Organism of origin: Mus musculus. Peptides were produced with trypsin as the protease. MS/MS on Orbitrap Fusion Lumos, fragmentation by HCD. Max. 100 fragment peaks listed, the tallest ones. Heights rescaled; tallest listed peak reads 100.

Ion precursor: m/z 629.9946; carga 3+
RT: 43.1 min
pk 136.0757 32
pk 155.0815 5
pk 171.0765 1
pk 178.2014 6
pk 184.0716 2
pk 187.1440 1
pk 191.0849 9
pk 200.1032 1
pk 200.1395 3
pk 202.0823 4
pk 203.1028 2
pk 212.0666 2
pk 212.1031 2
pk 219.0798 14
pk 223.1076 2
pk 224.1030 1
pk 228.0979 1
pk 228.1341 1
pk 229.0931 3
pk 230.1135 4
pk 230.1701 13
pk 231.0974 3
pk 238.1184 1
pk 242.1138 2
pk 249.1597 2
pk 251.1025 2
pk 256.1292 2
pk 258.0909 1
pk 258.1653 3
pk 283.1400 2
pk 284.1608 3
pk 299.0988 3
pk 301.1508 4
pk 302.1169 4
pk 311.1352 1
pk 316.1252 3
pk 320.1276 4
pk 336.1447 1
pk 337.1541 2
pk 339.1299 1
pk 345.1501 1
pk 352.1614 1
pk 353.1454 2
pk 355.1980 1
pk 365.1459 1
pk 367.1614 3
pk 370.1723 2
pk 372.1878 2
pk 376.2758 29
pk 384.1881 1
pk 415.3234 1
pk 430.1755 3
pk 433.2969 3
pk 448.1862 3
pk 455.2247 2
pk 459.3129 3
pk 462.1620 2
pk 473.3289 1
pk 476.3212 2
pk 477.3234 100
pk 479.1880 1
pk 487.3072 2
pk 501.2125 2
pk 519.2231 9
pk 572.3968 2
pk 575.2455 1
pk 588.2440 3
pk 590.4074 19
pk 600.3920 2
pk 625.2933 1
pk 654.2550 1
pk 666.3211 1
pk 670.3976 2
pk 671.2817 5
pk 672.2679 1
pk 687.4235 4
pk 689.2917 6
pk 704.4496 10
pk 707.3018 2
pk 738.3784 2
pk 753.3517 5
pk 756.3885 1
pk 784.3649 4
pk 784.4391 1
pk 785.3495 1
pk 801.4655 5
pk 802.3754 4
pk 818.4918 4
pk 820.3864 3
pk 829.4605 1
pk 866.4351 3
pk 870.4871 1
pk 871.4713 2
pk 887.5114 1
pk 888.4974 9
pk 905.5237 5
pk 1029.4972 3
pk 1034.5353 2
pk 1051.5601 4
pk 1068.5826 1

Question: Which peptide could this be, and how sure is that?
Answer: M(+15.99)ATQASTLYSNNITK(+229.16) (confident)

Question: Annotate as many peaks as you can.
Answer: [(136.0757, "Y immonium"), (155.0815, "b_2-CH4SO"), (184.0716, "internal SN-H2O"), (191.0849, "a_2"), (200.1032, "internal QA"), (200.1395, "internal NI-CO"), (202.0823, "internal SN"), (212.1031, "internal TQ-H2O"), (219.0798, "b_2"), (223.1076, "internal YS-CO"), (228.1341, "internal NI"), (229.0931, "internal NN"), (230.1135, "internal TQ"), (230.1701, "intact tag"), (251.1025, "internal YS"), (256.1292, "b_3-CH4SO"), (283.1400, "internal ATQ-H2O"), (301.1508, "internal ATQ"), (302.1169, "b_3-H2O"), (316.1252, "internal SNN"), (320.1276, "b_3"), (365.1459, "internal YSN"), (372.1878, "internal ATQA"), (376.2758, "y_1"), (384.1881, "b_4-CH4SO"), (430.1755, "b_4-H2O"), (448.1862, "b_4"), (455.2247, "b_5-CH4SO"), (459.3129, "y_2-H2O"), (477.3234, "y_2"), (479.1880, "internal YSNN"), (501.2125, "b_5-H2O"), (519.2231, "b_5"), (572.3968, "y_3-H2O"), (588.2440, "b_6-H2O"), (590.4074, "y_3"), (687.4235, "y_4-NH3"), (689.2917, "b_7-H2O"), (704.4496, "y_4"), (707.3018, "b_7"), (756.3885, "b_8-CH4SO"), (801.4655, "y_5-NH3"), (802.3754, "b_8-H2O"), (818.4918, "y_5"), (820.3864, "b_8"), (887.5114, "y_6-H2O"), (888.4974, "y_6-NH3"), (905.5237, "y_6"), (1051.5601, "y_7-NH3"), (1068.5826, "y_7")]